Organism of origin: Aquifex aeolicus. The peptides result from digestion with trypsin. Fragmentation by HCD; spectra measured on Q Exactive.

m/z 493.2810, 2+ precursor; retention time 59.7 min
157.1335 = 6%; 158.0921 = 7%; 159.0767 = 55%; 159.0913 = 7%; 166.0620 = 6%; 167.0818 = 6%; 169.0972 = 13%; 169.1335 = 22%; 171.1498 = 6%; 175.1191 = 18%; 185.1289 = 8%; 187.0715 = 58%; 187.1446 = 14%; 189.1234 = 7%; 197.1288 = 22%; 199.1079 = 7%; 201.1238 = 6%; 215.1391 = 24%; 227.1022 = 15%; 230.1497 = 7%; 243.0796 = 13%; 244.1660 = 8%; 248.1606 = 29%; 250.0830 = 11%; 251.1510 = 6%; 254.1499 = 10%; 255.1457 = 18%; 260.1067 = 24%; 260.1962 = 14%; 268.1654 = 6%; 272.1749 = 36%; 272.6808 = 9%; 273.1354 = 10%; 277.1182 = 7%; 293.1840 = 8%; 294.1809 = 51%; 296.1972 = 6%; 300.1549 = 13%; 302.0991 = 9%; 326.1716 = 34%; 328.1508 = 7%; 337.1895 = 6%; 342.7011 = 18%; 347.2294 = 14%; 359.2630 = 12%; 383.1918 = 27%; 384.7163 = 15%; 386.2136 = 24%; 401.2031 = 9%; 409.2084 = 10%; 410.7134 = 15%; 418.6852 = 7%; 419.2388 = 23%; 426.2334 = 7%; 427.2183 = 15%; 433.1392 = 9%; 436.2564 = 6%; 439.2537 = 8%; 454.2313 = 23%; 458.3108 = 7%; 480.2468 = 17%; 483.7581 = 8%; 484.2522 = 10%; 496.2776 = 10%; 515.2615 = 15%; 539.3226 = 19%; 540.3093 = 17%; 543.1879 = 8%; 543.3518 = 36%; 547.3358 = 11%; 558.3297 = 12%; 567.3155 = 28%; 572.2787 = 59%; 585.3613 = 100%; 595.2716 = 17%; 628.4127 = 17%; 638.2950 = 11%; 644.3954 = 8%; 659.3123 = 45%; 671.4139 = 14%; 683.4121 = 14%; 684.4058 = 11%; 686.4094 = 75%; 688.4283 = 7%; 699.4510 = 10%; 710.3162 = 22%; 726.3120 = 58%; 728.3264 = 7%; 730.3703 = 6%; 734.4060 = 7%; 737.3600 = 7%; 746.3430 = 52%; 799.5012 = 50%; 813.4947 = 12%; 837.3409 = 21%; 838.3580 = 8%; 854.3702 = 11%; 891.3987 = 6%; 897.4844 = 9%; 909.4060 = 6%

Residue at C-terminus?
The residue is lysine (K).

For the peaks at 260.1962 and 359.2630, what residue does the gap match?
A residue mass of 99.0684, that of valine (V), matches the observed gap of 99.0668.

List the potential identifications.
GEITPEVIK
Certainty: secure, 99%

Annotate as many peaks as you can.
159.0767: a2 | 187.0715: b2 | 260.1962: y2 | 293.1840: y5^2 | 300.1549: b3 | 326.1716: int(PEV) | 328.1508: int(TPE) | 359.2630: y3 | 383.1918: b4-H2O | 401.2031: b4 | 427.2183: int(TPEV) | 439.2537: int(PEVI) | 480.2468: b5-H2O | 585.3613: y5 | 686.4094: y6

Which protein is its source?
Protein translocase subunit SecA (secA, O67718), residues 67 to 75.

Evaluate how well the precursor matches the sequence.
Calculated m/z: 493.2819; error: -1.7 ppm.